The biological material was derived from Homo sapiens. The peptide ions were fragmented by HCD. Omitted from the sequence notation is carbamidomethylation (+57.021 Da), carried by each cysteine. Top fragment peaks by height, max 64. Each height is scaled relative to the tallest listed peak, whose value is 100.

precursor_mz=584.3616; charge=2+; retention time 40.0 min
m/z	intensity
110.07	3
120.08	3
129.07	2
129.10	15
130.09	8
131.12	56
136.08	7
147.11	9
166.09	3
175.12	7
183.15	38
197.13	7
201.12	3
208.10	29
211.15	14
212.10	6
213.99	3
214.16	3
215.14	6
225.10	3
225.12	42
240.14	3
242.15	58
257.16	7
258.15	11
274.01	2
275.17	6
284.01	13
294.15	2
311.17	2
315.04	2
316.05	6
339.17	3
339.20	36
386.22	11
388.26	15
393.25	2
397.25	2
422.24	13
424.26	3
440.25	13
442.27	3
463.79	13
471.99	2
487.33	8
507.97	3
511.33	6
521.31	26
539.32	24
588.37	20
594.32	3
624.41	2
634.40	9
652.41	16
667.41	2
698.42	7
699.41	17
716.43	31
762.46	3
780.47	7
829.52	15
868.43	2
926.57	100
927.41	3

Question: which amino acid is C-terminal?
Lysine [K].

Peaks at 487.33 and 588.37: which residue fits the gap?
Gap: 101.04 | Match: threonine (T) | Residue mass: 101.05

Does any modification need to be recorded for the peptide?
No, nothing to report.

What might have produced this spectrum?
1) LQPLQTVIQK, probability 99%

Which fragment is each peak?
y1-H2O at 129.10; y1-NH3 at 130.09; y1 at 147.11; internal-PL-CO at 183.15; internal-TV at 201.12; internal-PL at 211.15; a2 at 214.16; b2-NH3 at 225.12; b2 at 242.15; y2-H2O at 257.16; y2-NH3 at 258.15; y2 at 275.17; b3 at 339.20; y3 at 388.26; internal-PLQT at 440.25; internal-LQTV at 442.27; y8 2+ at 463.79; y4 at 487.33; internal-PLQTV at 539.32; y5 at 588.37; internal-PLQTVI at 652.41; y6-H2O at 698.42; y6-NH3 at 699.41; y6 at 716.43; b7-H2O at 762.46; b7 at 780.47; y7 at 829.52; y8 at 926.57

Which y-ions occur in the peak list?
y1, y2, y3, y4, y5, y6, y7 and y8.